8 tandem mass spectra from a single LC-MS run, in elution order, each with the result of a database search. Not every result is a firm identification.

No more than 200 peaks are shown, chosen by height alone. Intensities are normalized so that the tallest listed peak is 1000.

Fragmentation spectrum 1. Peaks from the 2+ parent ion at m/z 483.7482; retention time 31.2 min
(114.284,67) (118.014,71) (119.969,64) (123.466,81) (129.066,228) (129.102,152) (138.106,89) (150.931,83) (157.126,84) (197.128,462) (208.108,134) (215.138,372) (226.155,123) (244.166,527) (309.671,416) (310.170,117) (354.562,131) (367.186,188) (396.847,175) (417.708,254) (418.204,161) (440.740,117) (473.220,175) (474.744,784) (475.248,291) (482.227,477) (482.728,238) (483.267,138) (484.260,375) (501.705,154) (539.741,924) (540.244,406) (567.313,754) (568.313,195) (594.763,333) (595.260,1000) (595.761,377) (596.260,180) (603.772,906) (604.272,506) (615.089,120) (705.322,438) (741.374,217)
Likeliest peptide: QPSSPPEPK, very likely
Modifications: none; Mass error: +0.0 ppm; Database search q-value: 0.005
Ions assigned: 244.166 y2; 567.313 y5; 741.374 y7; 129.102 y1-H2O; 226.155 y2-H2O; 208.108 b2-H2O; 705.322 b7-H2O; 474.744 prec-H2O²⁺; 475.248 prec-H2O²⁺ M+1; 568.313 y5 M+1

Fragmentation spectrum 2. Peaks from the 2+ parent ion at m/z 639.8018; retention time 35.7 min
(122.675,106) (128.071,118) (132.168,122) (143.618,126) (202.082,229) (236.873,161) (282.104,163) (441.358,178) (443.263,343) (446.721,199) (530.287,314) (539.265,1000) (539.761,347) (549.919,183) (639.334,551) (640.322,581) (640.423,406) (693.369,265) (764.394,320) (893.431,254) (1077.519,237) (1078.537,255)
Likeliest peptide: SNPSEAYSPAQK, near certain
Modifications: none; Mass error: +0.2 ppm; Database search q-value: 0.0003
Ions assigned: 443.263 y4; 530.287 y5; 693.369 y6; 764.394 y7; 893.431 y8; 1077.519 y10; 539.265 y10²⁺; 202.082 b2; 282.104 b3-NH3

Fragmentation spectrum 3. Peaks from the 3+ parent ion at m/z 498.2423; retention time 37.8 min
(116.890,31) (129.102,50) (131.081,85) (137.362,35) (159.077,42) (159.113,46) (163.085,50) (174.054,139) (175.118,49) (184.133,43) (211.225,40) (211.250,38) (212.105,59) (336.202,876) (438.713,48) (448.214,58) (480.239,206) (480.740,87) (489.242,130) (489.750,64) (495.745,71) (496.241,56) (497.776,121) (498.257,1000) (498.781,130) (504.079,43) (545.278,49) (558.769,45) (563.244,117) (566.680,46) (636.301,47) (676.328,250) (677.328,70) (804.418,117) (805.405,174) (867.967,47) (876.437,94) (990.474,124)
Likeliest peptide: ASASSVNASGSHYVR, very likely
Modifications: none; Mass error: -1.0 ppm; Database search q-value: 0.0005
Ions assigned: 175.118 y1; 805.405 y7; 876.437 y8; 438.713 y8²⁺; 990.474 y9; 495.745 y9²⁺; 545.278 y10²⁺; 159.077 b2; 212.105 b3-H2O; 131.081 a2

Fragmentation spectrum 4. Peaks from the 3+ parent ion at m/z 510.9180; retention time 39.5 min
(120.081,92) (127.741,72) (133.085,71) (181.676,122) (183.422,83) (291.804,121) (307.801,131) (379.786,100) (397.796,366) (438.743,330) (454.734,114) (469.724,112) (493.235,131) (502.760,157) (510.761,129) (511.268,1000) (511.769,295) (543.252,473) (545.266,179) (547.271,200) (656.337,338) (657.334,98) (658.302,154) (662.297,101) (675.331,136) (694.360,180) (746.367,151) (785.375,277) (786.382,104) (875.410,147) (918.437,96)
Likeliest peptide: RQEELEAQAEEAK, very likely
Modifications: none; Mass error: +0.0 ppm; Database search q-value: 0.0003
Ions assigned: 547.271 y5; 675.331 y6; 746.367 y7; 875.410 y8; 543.252 b4; 656.337 b5; 785.375 b6; 658.302 y6-NH3; 786.382 b6 M+1

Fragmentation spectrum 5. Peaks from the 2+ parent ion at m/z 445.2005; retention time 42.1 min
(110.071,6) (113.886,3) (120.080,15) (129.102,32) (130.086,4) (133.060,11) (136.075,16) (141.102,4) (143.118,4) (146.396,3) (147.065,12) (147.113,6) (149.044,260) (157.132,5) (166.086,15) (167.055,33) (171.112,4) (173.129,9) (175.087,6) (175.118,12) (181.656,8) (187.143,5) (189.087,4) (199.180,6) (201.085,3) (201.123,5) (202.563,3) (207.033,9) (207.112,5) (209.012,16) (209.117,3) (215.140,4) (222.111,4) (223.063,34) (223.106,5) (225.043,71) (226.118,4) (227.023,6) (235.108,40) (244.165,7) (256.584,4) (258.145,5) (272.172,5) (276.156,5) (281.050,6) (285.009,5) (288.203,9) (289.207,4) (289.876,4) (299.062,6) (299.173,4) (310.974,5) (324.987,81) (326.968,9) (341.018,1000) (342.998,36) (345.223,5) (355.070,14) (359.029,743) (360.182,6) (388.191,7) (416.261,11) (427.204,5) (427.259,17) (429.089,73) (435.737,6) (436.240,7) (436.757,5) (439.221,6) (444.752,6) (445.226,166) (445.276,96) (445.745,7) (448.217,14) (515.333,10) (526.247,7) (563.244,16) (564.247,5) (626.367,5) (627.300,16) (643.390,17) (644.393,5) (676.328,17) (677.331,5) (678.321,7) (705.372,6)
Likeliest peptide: DFTSYEK, toss-up
Ions assigned: 147.113 y1; 276.156 y2; 439.221 y3; 526.247 y4; 627.300 y5; 129.102 y1-H2O; 130.086 y1-NH3; 258.145 y2-H2O; 235.108 a2; 120.080 F immonium; 136.075 Y immonium

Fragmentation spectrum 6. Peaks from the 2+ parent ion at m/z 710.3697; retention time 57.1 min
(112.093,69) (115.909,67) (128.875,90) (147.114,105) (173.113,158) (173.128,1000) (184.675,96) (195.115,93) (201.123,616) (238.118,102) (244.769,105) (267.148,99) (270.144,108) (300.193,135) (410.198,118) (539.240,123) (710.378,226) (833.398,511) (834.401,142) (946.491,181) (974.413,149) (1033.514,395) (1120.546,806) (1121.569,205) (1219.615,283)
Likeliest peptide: TVVSSLSDNEAAVK, very likely
Modifications: none; Mass error: -0.3 ppm; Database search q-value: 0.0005
Ions assigned: 147.114 y1; 833.398 y8; 946.491 y9; 1033.514 y10; 1120.546 y11; 1219.615 y12; 201.123 b2; 300.193 b3; 173.128 a2; 834.401 y8 M+1

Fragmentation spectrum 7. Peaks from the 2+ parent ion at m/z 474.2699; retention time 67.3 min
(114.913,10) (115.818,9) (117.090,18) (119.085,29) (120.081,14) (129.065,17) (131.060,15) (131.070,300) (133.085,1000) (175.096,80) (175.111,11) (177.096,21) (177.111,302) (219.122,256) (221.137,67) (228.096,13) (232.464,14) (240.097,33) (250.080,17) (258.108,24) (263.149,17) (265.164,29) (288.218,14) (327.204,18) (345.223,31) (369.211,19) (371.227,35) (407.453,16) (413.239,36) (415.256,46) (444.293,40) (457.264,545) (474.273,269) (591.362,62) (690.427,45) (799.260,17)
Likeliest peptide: EQVFVLGR, very likely
Modifications: none; Mass error: +1.7 ppm; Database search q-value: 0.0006
Ions assigned: 345.223 y3; 444.293 y4; 591.362 y5; 690.427 y6; 258.108 b2; 240.097 b2-H2O; 120.081 F immonium

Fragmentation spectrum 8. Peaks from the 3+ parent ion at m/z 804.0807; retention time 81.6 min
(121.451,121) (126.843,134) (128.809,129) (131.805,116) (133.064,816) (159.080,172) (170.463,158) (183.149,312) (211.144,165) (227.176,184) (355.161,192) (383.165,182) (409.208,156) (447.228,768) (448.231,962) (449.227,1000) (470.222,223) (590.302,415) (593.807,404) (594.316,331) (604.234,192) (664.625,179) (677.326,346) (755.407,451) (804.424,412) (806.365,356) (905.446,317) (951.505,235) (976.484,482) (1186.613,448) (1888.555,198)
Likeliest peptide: AGQKQELPVSGEPLAVESPMTNK, very likely
Modifications: none; Mass error: -0.3 ppm; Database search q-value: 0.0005
Ions assigned: 590.302 y5; 677.326 y6; 806.365 y7; 905.446 y8; 976.484 y9; 1186.613 y11; 593.807 y11²⁺; 755.407 b7; 470.222 internal PVSGE

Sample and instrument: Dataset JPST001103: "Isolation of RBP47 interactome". The sample comes from Arabidopsis thaliana. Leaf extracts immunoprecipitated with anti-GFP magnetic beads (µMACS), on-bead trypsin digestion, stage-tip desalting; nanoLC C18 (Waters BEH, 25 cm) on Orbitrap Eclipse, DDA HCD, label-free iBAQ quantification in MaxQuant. The sample: material: leaf; extract: anti-GFP immunoprecipitate, on-bead tryptic digest. Protease used: trypsin.